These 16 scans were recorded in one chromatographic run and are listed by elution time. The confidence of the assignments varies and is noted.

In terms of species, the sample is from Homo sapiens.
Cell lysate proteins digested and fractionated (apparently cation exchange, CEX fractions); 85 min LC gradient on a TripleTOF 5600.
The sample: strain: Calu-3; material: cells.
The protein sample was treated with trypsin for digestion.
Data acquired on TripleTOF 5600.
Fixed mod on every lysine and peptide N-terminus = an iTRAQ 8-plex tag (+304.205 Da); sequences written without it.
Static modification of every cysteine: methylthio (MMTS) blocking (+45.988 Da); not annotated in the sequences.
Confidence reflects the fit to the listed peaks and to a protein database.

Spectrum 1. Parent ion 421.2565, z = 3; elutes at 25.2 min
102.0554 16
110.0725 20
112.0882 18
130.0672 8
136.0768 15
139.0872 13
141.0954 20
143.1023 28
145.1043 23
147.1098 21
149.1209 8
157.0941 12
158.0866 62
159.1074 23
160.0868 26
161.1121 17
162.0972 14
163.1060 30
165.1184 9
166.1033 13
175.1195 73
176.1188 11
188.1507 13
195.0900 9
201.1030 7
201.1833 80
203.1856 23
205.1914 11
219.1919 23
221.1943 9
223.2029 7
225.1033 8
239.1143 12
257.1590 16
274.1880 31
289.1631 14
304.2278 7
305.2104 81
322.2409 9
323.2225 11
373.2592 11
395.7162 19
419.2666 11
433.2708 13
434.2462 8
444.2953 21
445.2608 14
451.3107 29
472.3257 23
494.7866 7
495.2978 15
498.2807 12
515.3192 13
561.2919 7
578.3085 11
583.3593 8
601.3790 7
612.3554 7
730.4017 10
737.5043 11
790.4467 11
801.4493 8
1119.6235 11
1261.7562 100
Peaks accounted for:
175.1195,y1
274.1880,y2
373.2592,y3
472.3257,y4
730.4017,y6
801.4493,y7
790.4467,b4
395.7162,b4(2+)
445.2608,b5(2+)
494.7866,b6(2+)
257.1590,y2-17
583.3593,y5-18
515.3192,b2-17
1261.7562,prec
102.0554,immonium E
112.0882,immonium R-17
Plausible peptides:
* RAEEVVVR [confident, 99%]
Elemental formula: C47[13C]7H96N17[15N]O16
Backbone bonds with an ion: 6 of 7
Species: Homo sapiens

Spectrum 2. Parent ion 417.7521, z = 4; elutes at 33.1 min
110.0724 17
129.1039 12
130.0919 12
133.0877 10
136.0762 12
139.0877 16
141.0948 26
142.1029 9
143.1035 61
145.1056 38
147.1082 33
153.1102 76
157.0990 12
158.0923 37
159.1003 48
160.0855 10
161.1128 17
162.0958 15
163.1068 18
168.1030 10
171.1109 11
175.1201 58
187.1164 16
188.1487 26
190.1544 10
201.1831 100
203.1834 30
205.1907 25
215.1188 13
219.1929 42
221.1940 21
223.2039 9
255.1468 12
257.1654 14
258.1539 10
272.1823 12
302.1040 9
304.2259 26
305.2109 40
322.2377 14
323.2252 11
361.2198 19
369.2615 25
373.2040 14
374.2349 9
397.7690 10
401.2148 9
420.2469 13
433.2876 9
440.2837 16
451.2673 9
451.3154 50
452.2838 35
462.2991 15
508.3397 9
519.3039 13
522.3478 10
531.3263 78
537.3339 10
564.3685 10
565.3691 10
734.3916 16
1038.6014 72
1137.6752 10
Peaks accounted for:
175.1201,y1
361.2198,y3
531.3263,y5
369.2615,b1(2+)
397.7690,b2(2+)
462.2991,b3(2+)
1038.6014,b4
1137.6752,b5
158.0923,y1-17
257.1654,y2-17
401.2148,y4-17
305.2109,whole tag
Plausible peptides:
* KGEDVLGSVR [confident, 99%]
Elemental formula: C58[13C]14H126N20[15N]2O22
Backbone bonds with an ion: 7 of 9
Species: Homo sapiens

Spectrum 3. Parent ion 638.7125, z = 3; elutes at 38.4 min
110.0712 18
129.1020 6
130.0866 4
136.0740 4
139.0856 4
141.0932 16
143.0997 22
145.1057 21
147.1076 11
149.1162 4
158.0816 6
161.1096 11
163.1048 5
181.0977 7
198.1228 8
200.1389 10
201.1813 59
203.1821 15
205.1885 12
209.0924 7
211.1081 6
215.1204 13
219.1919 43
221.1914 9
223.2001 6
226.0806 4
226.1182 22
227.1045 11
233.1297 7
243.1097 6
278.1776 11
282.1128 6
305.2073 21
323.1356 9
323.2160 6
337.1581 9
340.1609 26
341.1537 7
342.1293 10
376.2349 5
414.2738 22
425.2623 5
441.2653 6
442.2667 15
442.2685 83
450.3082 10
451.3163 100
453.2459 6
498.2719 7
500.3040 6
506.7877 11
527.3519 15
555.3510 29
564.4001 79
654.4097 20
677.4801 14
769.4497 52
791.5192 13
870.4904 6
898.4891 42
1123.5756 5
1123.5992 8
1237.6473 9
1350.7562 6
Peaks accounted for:
451.3163,y1
564.4001,y2
677.4801,y3
791.5192,y4
442.2685,b1
555.3510,b2
278.1776,b2(2+)
654.4097,b3
769.4497,b4
898.4891,b5
498.2719,b6(2+)
1123.5992,b7
1237.6473,b8
500.3040,y6-17(2+)
414.2738,a1
527.3519,a2
870.4904,a5
198.1228,int. PQ-28
226.1182,int. PQ
243.1097,int. QN
340.1609,int. PQN
342.1293,int. DEP
453.2459,int. PQNL
110.0712,immonium H
Plausible peptides:
* HLVDEPQNLIK [confident, 99%]
Elemental formula: C72[13C]14H144N22[15N]2O24
Backbone bonds with an ion: 10 of 10
Species: Bos taurus

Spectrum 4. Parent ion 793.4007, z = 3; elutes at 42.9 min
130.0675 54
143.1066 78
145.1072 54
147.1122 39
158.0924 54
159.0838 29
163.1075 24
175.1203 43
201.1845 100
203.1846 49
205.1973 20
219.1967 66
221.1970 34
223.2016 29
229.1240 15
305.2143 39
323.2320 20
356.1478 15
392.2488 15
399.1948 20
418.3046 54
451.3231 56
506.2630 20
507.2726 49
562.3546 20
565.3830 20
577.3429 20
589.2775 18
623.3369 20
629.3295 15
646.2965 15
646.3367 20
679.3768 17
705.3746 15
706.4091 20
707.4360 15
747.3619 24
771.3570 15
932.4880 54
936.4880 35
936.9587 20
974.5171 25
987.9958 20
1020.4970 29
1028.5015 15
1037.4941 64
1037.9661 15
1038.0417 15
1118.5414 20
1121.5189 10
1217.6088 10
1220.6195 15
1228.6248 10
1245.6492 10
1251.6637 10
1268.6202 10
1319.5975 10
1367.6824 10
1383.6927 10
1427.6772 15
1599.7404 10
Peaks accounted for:
175.1203,y1
646.3367,y8
747.3619,y9
1020.4970,y11
1121.5189,y12
1268.6202,y13
1367.6824,y14
392.2488,b1
507.2726,b2
506.2630,b6(2+)
629.3295,b8(2+)
987.9958,b16(2+)
158.0924,y1-17
305.2143,whole tag
Plausible peptides:
* SDQYGRVFTSWTGGGAAASR [confident, 99%]
Elemental formula: C96[13C]7H156N31[15N]O33
Backbone bonds with an ion: 10 of 19
Species: Achromobacter lyticus

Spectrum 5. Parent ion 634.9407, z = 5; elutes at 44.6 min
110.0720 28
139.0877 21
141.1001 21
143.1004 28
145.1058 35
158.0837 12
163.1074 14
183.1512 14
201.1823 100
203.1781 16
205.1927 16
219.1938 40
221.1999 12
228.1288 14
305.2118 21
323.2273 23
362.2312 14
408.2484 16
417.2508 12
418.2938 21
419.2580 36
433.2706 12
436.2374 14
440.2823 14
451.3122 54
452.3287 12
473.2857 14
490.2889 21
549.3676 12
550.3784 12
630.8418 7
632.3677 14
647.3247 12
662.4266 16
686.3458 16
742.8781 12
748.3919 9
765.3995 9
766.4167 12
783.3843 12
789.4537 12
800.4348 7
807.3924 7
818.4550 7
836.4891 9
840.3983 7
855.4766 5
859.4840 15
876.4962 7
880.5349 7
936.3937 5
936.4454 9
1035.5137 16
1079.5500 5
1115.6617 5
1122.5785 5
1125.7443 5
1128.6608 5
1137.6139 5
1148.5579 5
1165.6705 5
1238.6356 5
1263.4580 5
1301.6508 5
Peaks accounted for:
451.3122,y1
550.3784,y2
807.3924,b6
936.4454,b7
1035.5137,b8
686.3458,b11(2+)
742.8781,b12(2+)
110.0720,immonium H
305.2118,whole tag
Plausible peptides:
* MEGGGAEVHAQLPSLEGDLRGPDVK [fairly confident, 90%]
Elemental formula: C122[13C]14H224N38[15N]2O44S
Backbone bonds with an ion: 7 of 24
Species: Homo sapiens

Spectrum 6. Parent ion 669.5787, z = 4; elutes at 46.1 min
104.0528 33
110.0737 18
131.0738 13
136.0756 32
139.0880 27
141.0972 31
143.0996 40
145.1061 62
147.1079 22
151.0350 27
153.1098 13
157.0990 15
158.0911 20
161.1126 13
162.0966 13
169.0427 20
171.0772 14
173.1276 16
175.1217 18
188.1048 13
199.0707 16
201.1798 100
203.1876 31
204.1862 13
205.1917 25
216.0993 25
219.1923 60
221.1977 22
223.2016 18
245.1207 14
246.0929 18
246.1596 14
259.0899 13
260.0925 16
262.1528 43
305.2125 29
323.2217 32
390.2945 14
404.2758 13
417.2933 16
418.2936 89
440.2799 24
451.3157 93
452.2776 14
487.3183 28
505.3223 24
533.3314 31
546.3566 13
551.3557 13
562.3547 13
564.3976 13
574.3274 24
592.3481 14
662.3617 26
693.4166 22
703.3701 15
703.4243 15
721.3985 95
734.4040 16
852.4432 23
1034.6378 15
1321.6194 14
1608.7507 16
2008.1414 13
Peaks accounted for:
175.1217,y1
262.1528,y2
1321.6194,y11
1608.7507,y14
418.2936,b1
505.3223,b2
721.3985,b4
852.4432,b5
158.0911,y1-17
245.1207,y2-17
487.3183,b2-18
390.2945,a1
104.0528,immonium M
305.2125,whole tag
Plausible peptides:
* LSSEMNTSTVNSAREELMESR [fairly confident, 90%]
Elemental formula: C100[13C]7H183N32[15N]O42S2
Backbone bonds with an ion: 8 of 20
Species: Homo sapiens

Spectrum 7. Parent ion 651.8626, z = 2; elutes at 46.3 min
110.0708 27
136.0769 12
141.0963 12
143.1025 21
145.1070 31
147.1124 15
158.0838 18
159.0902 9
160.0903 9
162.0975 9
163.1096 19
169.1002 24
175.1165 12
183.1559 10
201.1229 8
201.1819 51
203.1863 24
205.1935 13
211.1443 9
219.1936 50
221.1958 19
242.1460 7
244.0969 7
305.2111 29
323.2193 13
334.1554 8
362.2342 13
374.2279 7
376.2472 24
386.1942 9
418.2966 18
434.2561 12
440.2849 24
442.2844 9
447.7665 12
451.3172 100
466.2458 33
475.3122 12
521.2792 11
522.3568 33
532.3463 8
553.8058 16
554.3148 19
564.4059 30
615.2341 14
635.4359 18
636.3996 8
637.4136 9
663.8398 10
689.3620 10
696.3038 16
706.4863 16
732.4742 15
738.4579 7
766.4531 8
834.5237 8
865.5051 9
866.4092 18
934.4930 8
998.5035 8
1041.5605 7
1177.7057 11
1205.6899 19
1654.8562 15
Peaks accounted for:
175.1165,y1
386.1942,y6(2+)
418.2966,b1
475.3122,b2
532.3463,b3
1041.5605,b7
305.2111,whole tag
Plausible peptides:
* LGGQSFFSR [leaning, 80%]
* LNPM(+15.99)APPSR [doubtful, 5%]
Another sequence also explains some of the peaks.

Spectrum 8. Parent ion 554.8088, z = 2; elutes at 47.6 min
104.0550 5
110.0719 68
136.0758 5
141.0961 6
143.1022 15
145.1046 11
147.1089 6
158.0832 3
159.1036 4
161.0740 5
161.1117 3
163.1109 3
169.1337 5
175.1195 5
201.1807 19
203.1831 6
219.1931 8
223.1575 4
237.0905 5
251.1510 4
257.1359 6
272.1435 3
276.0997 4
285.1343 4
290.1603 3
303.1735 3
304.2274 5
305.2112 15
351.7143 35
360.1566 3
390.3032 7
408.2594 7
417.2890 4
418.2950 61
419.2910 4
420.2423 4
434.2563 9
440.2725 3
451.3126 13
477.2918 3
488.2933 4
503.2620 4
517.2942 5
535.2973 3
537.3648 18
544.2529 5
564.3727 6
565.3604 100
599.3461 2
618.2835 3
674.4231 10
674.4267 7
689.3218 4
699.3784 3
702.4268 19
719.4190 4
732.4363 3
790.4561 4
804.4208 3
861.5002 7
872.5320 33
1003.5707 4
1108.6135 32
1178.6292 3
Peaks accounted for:
237.0905,y2
544.2529,y5
418.2950,b1
565.3604,b2
702.4268,b3
408.2594,b4(2+)
872.5320,b5
1003.5707,b6
276.0997,y3-18
390.3032,a1
537.3648,a2
674.4267,a3
1108.6135,prec
223.1575,int. HL-28
251.1510,int. HL
285.1343,int. FH
104.0550,immonium M
110.0719,immonium H
305.2112,whole tag
Plausible peptides:
* LFHLGMS [confident, 99%]
Elemental formula: C44[13C]7H81N12[15N]O12S
Backbone bonds with an ion: 6 of 6
Species: Homo sapiens

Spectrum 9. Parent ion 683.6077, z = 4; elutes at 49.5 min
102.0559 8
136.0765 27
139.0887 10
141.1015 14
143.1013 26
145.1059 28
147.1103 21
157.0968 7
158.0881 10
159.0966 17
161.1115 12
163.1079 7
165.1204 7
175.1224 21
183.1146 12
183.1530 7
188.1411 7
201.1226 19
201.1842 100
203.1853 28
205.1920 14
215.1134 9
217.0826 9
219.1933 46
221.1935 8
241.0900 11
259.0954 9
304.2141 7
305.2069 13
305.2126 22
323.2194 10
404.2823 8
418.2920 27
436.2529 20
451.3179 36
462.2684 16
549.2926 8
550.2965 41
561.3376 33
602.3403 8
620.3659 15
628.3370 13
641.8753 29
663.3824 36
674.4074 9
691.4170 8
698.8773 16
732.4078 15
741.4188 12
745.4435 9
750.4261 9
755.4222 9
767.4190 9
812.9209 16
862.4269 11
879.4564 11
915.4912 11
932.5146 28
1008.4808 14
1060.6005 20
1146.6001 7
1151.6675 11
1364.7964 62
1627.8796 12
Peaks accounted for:
451.3179,y1
698.8773,y9(2+)
755.4222,y10(2+)
812.9209,y11(2+)
436.2529,b1
550.2965,b2
663.3824,b3
750.4261,b4
879.4564,b5
1008.4808,b6
732.4078,b4-18
862.4269,b5-17
102.0559,immonium E
136.0765,immonium Y
305.2126,whole tag
Plausible peptides:
* MNLSEEVDLEDYVARPDK [confident, 99%]
Elemental formula: C104[13C]14H191N29[15N]2O40S
Backbone bonds with an ion: 10 of 17
Species: Homo sapiens

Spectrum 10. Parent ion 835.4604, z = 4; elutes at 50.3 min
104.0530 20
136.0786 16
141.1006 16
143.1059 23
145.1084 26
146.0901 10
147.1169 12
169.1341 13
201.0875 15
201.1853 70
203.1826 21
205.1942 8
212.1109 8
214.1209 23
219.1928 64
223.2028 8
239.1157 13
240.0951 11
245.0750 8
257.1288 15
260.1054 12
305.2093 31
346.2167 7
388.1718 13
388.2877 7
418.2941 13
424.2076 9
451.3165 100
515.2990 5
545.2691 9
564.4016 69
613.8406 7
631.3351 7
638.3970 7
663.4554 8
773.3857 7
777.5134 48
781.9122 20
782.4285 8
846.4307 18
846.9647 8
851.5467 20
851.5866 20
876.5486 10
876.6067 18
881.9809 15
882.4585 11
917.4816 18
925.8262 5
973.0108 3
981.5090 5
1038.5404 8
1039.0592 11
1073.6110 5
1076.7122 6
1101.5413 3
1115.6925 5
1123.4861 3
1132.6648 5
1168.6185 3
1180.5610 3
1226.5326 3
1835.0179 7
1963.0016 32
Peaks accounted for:
451.3165,y1
564.4016,y2
777.5134,y4
851.5467,b2
638.3970,b7(2+)
781.9122,b10(2+)
846.4307,b11(2+)
917.4816,b13(2+)
1963.0016,b14
1038.5404,b15(2+)
1115.6925,y7-17
973.0108,b14-18(2+)
104.0530,immonium M
305.2093,whole tag
Plausible peptides:
* KNPGVGNGDDEAAELMQQVNVLK [fairly confident, 90%]
Elemental formula: C122[13C]21H240N39[15N]3O46S
Backbone bonds with an ion: 10 of 22
Species: Homo sapiens

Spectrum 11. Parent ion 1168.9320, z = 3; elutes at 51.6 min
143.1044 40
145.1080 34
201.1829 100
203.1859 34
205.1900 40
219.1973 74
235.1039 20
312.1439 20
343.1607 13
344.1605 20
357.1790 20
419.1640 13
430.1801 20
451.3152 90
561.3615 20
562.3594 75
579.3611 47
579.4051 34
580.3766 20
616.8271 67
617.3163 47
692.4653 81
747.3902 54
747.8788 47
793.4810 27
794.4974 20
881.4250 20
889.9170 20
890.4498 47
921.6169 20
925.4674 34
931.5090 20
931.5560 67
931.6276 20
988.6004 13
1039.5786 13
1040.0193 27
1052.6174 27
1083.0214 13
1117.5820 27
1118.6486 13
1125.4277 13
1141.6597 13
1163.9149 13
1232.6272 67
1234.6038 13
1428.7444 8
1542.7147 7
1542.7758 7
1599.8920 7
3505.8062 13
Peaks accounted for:
451.3152,y1
692.4653,y3
1052.6174,y6
1542.7758,y11
931.5560,b5
1232.6272,b8
616.8271,b8(2+)
747.3902,b10(2+)
925.4674,b14(2+)
1083.0214,b17(2+)
562.3594,y2-17
881.4250,b13-17(2+)
357.1790,int. LGDA
Plausible peptides:
* RLLEDGEDFNLGDALDSSNSMQTIQK [fairly confident, 90%]
Elemental formula: C134[13C]14H242N40[15N]2O53S
Backbone bonds with an ion: 9 of 25
Species: Homo sapiens

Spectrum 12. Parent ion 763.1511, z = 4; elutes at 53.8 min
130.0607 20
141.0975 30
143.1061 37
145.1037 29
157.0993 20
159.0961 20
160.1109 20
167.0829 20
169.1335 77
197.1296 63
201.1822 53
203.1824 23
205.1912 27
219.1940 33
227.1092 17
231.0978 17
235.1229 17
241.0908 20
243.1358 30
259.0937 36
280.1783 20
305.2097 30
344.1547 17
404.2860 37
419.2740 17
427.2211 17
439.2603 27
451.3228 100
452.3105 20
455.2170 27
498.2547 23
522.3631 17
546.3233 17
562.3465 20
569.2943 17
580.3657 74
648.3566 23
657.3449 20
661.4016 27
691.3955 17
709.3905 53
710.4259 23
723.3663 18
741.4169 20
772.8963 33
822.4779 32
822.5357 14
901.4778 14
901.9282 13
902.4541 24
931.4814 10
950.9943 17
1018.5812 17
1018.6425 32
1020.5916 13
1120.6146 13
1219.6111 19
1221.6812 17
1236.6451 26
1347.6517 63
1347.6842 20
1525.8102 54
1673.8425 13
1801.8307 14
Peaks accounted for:
451.3228,y1
580.3657,y2
709.3905,y3
822.4779,y4
404.2860,b1
661.4016,b3
1219.6111,b7
1347.6517,b8
950.9943,b13(2+)
562.3465,y2-18
691.3955,y3-18
1525.8102,b10-18
439.2603,int. PVLE
455.2170,int. PVEE
Plausible peptides:
* VWAHYEEQPVEEVMPVLEEK [fairly confident, 90%]
Elemental formula: C125[13C]14H213N31[15N]2O41S
Backbone bonds with an ion: 9 of 19
Species: Homo sapiens

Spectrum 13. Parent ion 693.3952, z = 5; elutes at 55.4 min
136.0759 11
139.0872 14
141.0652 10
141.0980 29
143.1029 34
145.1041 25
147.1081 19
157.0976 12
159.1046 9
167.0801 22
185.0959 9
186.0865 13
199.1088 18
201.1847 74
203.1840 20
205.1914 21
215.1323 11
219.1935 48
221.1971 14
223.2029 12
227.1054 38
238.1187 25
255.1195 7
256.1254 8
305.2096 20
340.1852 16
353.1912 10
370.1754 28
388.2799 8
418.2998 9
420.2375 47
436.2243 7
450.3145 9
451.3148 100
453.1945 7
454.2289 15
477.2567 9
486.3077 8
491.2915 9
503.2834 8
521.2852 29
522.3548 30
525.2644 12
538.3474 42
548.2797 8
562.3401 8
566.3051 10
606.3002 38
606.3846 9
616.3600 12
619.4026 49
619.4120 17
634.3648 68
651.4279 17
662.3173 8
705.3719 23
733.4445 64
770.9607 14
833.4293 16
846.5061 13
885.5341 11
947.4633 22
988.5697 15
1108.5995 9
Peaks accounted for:
451.3148,y1
522.3548,y2
619.4120,y3
988.5697,y7
420.2375,b1
521.2852,b2
634.3648,b3
733.4445,b4
1108.5995,b7
770.9607,b8(2+)
503.2834,b2-18
616.3600,b3-18
606.3846,a3
340.1852,int. PEL
453.1945,int. PEPE
454.2289,int. PELN
525.2644,int. PELNA
305.2096,whole tag
Plausible peptides:
* DTIVLLCKPEPELNAAIPSANPAK [fairly confident, 90%]
Elemental formula: C133[13C]21H260N37[15N]3O44S2
Backbone bonds with an ion: 10 of 23
Species: Homo sapiens

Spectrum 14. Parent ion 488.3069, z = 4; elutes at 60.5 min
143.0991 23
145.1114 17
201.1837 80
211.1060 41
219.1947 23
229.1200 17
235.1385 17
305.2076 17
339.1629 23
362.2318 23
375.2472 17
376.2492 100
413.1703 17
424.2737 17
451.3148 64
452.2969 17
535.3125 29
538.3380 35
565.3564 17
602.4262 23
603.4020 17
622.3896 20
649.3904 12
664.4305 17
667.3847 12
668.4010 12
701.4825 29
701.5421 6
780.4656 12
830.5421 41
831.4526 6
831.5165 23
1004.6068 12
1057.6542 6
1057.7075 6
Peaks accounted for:
451.3148,y1
667.3847,y3
780.4656,y4
376.2492,b1
602.4262,b3
701.4825,b4
830.5421,b5
1057.6542,b7
649.3904,y3-18
1004.6068,y6-17
Plausible peptides:
* ALLVEVQLLESK [confident, 99%]
Elemental formula: C75[13C]14H156N20[15N]2O25
Backbone bonds with an ion: 8 of 11
Species: Homo sapiens

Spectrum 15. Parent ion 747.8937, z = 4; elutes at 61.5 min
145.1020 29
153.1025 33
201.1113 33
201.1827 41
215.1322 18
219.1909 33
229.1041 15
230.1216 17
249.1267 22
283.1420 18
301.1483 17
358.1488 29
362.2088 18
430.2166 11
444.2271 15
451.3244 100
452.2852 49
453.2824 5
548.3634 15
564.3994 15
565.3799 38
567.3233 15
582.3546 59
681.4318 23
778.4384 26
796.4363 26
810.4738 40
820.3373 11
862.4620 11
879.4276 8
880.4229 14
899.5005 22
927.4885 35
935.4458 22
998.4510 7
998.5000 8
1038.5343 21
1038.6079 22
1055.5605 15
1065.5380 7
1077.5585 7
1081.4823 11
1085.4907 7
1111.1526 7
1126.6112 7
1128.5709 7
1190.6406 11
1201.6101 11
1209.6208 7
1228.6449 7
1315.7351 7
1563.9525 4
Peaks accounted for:
451.3244,y1
582.3546,y2
681.4318,y3
810.4738,y4
1201.6101,y7
452.2852,b1
796.4363,b5
927.4885,b6
1055.5605,b8
1126.6112,b9
778.4384,b5-18
1209.6208,b10-18
899.5005,a6
362.2088,int. TFI
Plausible peptides:
* FISGSMAGATAQTFIYPMEVMK [fairly confident, 90%]
Elemental formula: C121[13C]14H214N30[15N]2O37S3
Backbone bonds with an ion: 10 of 21
Species: Homo sapiens

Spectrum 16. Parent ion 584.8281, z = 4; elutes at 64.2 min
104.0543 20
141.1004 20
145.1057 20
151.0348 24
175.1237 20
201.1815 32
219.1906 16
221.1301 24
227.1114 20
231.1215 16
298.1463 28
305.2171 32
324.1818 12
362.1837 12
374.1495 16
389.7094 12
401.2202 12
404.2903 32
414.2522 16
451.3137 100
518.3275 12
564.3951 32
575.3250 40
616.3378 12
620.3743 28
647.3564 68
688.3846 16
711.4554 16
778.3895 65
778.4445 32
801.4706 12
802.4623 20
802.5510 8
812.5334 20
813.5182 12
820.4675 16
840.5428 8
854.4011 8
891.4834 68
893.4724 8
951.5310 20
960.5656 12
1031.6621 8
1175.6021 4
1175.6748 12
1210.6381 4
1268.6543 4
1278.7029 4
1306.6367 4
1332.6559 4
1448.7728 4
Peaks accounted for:
451.3137,y1
564.3951,y2
711.4554,y3
812.5334,y4
518.3275,b2
647.3564,b3
778.3895,b4
891.4834,b5
104.0543,immonium M
Plausible peptides:
* VNEMIIGGGMAFTFLK [fairly confident, 90%]
Elemental formula: C93[13C]14H174N24[15N]2O27S2
Backbone bonds with an ion: 8 of 15
Species: Homo sapiens